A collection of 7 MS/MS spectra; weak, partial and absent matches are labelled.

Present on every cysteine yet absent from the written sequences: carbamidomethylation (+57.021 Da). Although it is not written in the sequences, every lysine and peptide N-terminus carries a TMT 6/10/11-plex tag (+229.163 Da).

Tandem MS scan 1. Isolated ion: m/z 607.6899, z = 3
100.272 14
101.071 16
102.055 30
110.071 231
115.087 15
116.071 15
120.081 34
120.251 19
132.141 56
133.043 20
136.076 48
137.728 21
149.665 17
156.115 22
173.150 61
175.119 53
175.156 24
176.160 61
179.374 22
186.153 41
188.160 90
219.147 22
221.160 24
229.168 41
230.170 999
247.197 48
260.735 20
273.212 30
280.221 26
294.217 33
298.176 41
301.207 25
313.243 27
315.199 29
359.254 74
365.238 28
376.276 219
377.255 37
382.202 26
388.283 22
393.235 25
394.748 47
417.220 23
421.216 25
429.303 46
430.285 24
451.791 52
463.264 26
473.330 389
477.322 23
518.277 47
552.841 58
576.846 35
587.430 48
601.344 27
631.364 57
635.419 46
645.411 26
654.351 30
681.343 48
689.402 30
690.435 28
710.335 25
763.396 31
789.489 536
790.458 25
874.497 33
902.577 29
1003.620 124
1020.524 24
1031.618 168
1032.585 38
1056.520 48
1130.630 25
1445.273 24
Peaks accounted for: none
Possible peptides: no confident match

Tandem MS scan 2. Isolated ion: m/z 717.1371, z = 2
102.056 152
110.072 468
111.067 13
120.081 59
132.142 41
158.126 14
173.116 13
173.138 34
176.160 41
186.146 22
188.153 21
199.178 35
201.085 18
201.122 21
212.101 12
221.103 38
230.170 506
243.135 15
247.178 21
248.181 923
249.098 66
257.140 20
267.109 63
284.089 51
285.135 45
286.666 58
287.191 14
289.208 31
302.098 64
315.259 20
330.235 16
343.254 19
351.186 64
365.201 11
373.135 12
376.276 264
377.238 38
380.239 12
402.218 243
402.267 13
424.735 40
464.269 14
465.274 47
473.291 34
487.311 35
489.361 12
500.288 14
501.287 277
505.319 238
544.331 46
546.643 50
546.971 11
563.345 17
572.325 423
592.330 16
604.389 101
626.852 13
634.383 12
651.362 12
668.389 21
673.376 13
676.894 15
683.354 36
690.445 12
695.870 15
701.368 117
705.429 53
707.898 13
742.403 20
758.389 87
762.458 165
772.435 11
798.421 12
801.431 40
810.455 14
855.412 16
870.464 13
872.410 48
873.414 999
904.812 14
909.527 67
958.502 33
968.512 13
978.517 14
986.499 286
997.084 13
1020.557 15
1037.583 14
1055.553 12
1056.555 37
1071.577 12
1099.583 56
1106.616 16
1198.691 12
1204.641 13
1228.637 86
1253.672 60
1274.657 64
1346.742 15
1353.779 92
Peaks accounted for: none
Possible peptides: no peptide assigned

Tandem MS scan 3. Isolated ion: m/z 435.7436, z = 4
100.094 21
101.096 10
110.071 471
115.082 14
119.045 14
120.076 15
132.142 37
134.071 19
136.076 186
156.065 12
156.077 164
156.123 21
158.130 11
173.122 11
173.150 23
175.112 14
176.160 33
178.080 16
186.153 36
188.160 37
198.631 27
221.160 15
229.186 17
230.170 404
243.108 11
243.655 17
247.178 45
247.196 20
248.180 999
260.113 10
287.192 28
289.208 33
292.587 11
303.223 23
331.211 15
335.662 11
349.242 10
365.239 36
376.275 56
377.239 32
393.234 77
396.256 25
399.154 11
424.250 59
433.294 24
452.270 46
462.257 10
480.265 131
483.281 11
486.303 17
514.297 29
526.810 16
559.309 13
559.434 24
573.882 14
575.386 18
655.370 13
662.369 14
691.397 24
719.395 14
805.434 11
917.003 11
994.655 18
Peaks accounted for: none
Possible peptides: no confident match

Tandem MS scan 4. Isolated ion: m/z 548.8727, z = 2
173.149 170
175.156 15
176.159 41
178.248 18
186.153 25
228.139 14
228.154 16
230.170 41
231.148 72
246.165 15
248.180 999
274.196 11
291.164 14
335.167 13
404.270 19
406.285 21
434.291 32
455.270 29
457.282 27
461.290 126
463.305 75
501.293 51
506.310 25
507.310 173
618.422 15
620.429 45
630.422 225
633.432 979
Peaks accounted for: none
Possible peptides: unidentified

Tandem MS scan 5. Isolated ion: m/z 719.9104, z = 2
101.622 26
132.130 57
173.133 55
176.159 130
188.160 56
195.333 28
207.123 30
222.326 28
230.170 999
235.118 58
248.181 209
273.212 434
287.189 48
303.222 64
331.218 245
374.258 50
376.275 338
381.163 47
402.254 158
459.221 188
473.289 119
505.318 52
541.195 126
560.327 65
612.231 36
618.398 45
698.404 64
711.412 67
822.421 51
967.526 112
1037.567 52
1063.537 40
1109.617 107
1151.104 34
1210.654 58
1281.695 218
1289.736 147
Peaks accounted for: none
Possible peptides: unknown

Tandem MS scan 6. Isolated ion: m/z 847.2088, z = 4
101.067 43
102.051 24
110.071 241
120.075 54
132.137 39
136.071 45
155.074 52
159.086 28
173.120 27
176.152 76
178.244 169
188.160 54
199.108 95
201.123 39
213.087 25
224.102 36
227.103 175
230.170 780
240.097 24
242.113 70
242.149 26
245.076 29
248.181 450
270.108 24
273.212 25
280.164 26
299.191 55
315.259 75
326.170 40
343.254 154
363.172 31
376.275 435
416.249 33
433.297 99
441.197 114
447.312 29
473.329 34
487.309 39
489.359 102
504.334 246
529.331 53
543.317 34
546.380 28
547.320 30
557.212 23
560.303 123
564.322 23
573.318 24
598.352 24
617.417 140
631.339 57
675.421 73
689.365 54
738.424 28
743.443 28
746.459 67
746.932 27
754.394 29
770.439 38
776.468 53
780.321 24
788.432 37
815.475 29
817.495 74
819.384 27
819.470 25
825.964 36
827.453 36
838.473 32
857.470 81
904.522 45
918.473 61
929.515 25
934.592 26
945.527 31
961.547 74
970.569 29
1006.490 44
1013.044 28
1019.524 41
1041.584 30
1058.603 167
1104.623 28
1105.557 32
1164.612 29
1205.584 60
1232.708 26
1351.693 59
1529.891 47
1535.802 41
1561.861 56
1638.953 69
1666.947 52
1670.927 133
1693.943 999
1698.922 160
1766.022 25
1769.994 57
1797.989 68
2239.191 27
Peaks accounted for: none
Possible peptides: unidentified

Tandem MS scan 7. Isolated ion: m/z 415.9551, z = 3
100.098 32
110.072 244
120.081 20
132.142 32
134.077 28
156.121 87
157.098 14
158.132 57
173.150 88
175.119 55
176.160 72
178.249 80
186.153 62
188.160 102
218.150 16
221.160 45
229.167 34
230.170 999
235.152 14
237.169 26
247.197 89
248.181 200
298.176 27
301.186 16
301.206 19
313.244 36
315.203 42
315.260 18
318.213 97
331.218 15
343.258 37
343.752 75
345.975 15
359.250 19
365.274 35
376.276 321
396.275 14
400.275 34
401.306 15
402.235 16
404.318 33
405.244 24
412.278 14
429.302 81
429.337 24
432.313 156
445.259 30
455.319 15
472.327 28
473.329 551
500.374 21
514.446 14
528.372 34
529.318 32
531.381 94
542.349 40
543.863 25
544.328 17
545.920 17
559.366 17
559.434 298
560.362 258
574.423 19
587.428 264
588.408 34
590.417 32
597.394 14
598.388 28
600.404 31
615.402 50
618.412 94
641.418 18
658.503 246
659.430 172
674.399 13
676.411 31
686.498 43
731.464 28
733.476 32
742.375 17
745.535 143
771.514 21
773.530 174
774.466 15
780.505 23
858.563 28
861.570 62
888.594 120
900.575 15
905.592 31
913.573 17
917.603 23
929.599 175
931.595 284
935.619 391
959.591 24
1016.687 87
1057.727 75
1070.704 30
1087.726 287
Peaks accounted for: none
Possible peptides: unassigned

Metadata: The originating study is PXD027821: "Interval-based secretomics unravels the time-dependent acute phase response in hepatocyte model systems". The sample was sourced from Homo sapiens. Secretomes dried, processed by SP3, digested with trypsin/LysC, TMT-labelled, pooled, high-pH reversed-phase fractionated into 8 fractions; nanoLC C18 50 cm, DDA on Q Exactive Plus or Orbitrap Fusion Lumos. Digestion was done with trypsin.